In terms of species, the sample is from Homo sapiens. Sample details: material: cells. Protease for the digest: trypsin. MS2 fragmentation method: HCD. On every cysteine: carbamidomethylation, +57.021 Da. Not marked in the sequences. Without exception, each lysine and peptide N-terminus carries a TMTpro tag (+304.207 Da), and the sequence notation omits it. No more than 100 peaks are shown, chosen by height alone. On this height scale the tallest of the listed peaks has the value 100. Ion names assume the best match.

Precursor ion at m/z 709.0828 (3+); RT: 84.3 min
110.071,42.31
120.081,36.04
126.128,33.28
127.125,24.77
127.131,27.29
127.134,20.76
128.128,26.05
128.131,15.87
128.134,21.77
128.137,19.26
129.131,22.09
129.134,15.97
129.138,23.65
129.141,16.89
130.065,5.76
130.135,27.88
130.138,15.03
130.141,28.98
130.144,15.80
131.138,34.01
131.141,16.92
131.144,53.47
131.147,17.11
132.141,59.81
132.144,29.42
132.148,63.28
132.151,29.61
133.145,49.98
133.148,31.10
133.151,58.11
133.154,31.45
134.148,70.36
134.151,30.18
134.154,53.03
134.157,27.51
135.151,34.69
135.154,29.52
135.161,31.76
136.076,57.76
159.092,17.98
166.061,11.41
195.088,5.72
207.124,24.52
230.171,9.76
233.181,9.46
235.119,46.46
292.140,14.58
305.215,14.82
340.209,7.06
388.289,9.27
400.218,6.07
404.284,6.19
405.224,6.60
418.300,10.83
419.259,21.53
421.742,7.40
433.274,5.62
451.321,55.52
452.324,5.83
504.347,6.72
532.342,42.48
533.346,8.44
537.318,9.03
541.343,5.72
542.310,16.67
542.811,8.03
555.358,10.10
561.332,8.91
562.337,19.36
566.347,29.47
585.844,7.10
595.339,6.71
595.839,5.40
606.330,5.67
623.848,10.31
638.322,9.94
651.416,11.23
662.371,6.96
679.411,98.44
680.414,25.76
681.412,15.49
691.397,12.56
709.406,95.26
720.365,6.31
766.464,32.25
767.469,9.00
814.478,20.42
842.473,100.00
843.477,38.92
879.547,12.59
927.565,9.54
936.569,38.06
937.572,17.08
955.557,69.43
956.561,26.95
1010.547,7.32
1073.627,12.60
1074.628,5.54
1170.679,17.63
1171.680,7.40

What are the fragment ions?
H immonium (110.071) | F immonium (120.081) | reporter (126.128) | reporter (127.125) | reporter (127.131) | reporter (127.134) | reporter (128.128) | reporter (128.131) | reporter (128.134) | reporter (128.137) | reporter (129.131) | reporter (129.134) | reporter (129.138) | reporter (129.141) | reporter (130.135) | reporter (130.138) | reporter (130.141) | reporter (130.144) | reporter (131.138) | reporter (131.141) | reporter (131.144) | reporter (131.147) | reporter (132.141) | reporter (132.144) | reporter (132.148) | reporter (132.151) | reporter (133.145) | reporter (133.148) | reporter (133.151) | reporter (133.154) | reporter (134.148) | reporter (134.151) | reporter (134.154) | reporter (134.157) | reporter (135.151) | reporter (135.154) | reporter (135.161) | Y immonium (136.076) | int HG (195.088) | int PH-CO (207.124) | int PH (235.119) | int PHG (292.140) | intact tag (305.215) | int LPHG (405.224) | b1 (419.259) | y1 (451.321) | y1 M+1 (452.324) | a2 (504.347) | b2 (532.342) | b2 M+1 (533.346) | y7^2 (537.318) | y2 (566.347) | y8^2 (585.844) | b7^2 (595.339) | b7^2 M+1 (595.839) | b8^2 (623.848) | a3 (651.416) | b3 (679.411) | b3 M+1 (680.414) | b3 M+2 (681.412) | y4 (766.464) | y4 M+1 (767.469) | a4 (814.478) | b4 (842.473) | b4 M+1 (843.477) | y5 (879.547) | a5 (927.565) | y6 (936.569) | y6 M+1 (937.572) | b5 (955.557) | b5 M+1 (956.561) | y7 (1073.627) | y7 M+1 (1074.628) | y8 (1170.679) | y8 M+1 (1171.680)

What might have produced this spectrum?
NLFYLPHGLSIDK
ID confidence: very high, 99%
Alternative assignments: none

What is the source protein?
Peptidyl-glycine alpha-amidating monooxygenase (PAM, P19021), residues 576 to 588.